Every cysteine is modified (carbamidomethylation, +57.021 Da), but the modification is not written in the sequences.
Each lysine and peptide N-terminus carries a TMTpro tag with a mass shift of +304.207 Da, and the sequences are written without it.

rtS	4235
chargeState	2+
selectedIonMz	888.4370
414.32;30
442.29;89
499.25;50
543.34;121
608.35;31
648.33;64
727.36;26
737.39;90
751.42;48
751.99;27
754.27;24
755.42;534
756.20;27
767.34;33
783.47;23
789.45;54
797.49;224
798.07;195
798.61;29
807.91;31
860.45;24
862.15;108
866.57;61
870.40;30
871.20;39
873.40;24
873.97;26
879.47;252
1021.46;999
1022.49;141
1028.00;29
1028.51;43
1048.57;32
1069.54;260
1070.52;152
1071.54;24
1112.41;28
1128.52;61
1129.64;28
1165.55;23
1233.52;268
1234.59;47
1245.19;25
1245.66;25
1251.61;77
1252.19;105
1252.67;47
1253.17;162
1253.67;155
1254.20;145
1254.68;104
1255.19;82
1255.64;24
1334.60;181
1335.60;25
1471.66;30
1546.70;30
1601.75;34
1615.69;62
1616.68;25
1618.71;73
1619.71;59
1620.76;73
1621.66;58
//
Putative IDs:
#1 HTPDPFEAWSER, 90%
PTMs: only the fixed ones | Molecular formula: C74[13C]7H115N19[15N]2O24 | Calculated monoisotopic mass: 1774.8599 Da | Matched intensity: 49% | Protein match: Putative restriction endonuclease domain-containing protein (KY5_4164, A0A291QC35) | Measured neutral mass: 1774.859 Da
Labelled peaks:
a1 414.32
b1 442.29
b2 543.34
y5 648.33
a4 727.36
b4-H2O 737.39
b4 755.42
precursor-H2O²⁺ 879.47
y8 1021.46
y8 13C 1022.49
b7 1128.52
b7 13C 1129.64
y10 1233.52
y10 13C 1234.59
y11 1334.60
y11 13C 1335.60
b11 1601.75

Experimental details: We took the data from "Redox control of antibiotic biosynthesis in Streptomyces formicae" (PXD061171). Taxonomy: Streptomyces formicae. Cleaved with trypsin. Peptides were fragmented with CID and the spectra were recorded on Orbitrap Eclipse. Fragments were measured at unit resolution, so match them within 0.5 m/z.